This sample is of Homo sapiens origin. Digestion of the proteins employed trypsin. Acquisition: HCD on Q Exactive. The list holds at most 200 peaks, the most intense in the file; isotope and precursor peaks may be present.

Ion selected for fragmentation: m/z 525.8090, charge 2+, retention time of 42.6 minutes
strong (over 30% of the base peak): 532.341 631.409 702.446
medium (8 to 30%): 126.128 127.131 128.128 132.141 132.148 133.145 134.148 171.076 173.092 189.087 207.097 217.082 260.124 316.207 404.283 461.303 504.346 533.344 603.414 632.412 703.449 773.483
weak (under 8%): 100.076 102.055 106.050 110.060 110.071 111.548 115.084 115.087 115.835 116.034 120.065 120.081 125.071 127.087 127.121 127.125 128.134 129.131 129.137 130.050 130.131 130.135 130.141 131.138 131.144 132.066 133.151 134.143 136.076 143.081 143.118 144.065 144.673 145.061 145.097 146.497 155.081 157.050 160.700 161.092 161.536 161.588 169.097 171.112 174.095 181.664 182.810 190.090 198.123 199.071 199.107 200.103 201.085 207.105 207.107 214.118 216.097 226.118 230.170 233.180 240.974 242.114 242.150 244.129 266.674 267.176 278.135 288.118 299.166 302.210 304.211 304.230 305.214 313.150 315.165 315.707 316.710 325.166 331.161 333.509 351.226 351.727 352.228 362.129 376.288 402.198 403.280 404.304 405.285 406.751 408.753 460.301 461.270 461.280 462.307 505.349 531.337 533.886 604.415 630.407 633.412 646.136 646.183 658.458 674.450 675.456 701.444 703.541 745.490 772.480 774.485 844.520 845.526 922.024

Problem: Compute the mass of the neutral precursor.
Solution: Applying (m/z − 1.00728) × 2 yields 1049.603 Da.

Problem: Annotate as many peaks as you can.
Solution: 106.05 [y1], 115.09 [int. AA-CO], 126.13 [tag reporter], 127.12 [tag reporter], 127.13 [tag reporter], 127.13 [tag reporter], 128.13 [tag reporter], 128.13 [tag reporter], 129.13 [tag reporter], 129.14 [tag reporter], 130.13 [tag reporter], 130.14 [tag reporter], 130.14 [tag reporter], 131.14 [tag reporter], 131.14 [tag reporter], 132.14 [tag reporter], 132.15 [tag reporter], 133.15 [tag reporter], 133.15 [tag reporter], 134.14 [tag reporter], 134.15 [tag reporter], 143.08 [int. AA], 143.12 [int. AV-CO], 145.10 [int. AT-CO], 155.08 [int. AT-H2O], 171.11 [int. AV], 173.09 [int. AT], 174.10 [int. AT iso1], 189.09 [y2-H2O], 190.09 [y2-H2O iso1], 207.10 [y2], 214.12 [int. AAA], 226.12 [int. AAT-H2O], 242.15 [int. AVA], 244.13 [int. AAT], 260.12 [y3-H2O], 278.14 [y3], 305.21 [whole tag], 315.17 [int. AAAT], 331.16 [y4-H2O], 376.29 [a1], 402.20 [y5-H2O], 404.28 [b1], 405.29 [b1 iso1], 461.30 [b2], 462.31 [b2 iso1], 504.35 [a3], 505.35 [a3 iso1], 532.34 [b3], 533.34 [b3 iso1], 603.41 [a4], 604.42 [a4 iso1], 631.41 [b4], 632.41 [b4 iso1], 633.41 [b4 iso2], 674.45 [a5], 675.46 [a5 iso1], 702.45 [b5], 703.45 [b5 iso1], 745.49 [a6], 773.48 [b6], 774.49 [b6 iso1], 844.52 [b7], 845.53 [b7 iso1]

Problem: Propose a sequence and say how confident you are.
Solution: (tmtpro)-VGAVAAATS, confident

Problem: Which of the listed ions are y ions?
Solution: y1, y2 and y3.

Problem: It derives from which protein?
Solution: Polyadenylate-binding protein 4 (PABPC4, Q13310), residues 636 to 644.